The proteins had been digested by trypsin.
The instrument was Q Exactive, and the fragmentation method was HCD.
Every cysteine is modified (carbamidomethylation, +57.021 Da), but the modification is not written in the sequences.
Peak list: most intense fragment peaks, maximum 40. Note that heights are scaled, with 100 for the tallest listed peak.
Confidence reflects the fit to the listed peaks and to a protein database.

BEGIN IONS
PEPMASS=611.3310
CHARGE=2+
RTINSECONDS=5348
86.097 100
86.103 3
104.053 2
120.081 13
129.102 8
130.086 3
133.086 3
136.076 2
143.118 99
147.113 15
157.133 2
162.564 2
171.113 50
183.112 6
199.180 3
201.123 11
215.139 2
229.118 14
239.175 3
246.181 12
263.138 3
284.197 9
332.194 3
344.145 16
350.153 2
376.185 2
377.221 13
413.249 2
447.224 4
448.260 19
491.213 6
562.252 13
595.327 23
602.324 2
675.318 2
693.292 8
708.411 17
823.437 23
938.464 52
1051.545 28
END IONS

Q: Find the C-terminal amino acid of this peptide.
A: K, that is, lysine.

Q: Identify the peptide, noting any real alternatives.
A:
* GLLDDLFAMVK, 99%

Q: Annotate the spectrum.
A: 86.097: imm L/I, 143.118: a_2, 938.464: y_8, 171.113: b_2, 1051.545: y_9, 595.327: y_5, 823.437: y_7, 448.260: y_4, 708.411: y_6, 344.145: LDD internal, 147.113: y_1, 229.118: LD internal, 120.081: imm F, 377.221: y_3, 246.181: y_2, 201.123: LD-CO internal, 284.197: b_3, 129.102: y_1-H2O, 491.213: DDLF internal, 447.224: DLFA internal, 130.086: y_1-NH3, 332.194: LFA internal, 104.053: imm M, 350.153: FAM internal, 376.185: DLF internal, 602.324: prec-H2O++